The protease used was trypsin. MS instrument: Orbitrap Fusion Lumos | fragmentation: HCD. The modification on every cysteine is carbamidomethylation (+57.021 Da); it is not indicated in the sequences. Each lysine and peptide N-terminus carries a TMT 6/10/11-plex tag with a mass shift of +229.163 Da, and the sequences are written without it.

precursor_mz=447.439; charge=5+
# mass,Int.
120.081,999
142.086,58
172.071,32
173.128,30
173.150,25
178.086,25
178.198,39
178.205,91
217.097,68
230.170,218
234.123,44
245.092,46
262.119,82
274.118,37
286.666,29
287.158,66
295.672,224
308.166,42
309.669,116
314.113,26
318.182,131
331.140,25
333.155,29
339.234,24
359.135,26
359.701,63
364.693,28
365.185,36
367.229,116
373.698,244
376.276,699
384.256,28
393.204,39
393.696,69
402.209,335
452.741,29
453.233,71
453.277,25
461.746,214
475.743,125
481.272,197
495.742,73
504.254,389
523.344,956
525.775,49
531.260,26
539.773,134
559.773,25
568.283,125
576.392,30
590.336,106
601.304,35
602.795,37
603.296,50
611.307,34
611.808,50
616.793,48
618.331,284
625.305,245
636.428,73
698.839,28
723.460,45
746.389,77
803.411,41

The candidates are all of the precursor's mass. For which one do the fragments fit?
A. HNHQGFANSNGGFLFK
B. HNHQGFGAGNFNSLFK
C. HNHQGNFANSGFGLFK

Candidate B. The b and y ion matches total 14 for A, 18 for B and 13 for C.

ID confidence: firm
Peak annotations: y1 = 376.276 | y2 = 523.344 | y3 = 636.428 | y4 = 723.460 | b1 = 367.229 | b2 = 481.272 | b3 = 618.331 | b3²⁺ = 309.669 | b4 = 746.389 | b4²⁺ = 373.698 | b5 = 803.411 | b5²⁺ = 402.209 | b6²⁺ = 475.743 | b7²⁺ = 504.254 | b8²⁺ = 539.773 | b9²⁺ = 568.283 | b10²⁺ = 625.305 | b11²⁺ = 698.839 | b3-NH3 = 601.304 | b4-H2O²⁺ = 364.693 | b4-NH3²⁺ = 365.185 | b5-H2O²⁺ = 393.204 | b5-NH3²⁺ = 393.696 | b7-NH3²⁺ = 495.742 | b8-NH3²⁺ = 531.260 | b9-NH3²⁺ = 559.773 | b10-NH3²⁺ = 616.793 | a1 = 339.234 | a2 = 453.277 | a3 = 590.336 | internal GN = 172.071 | internal NF-CO = 234.123 | internal NF = 262.119 | internal QGF = 333.155 | immonium F = 120.081 | intact tag = 230.170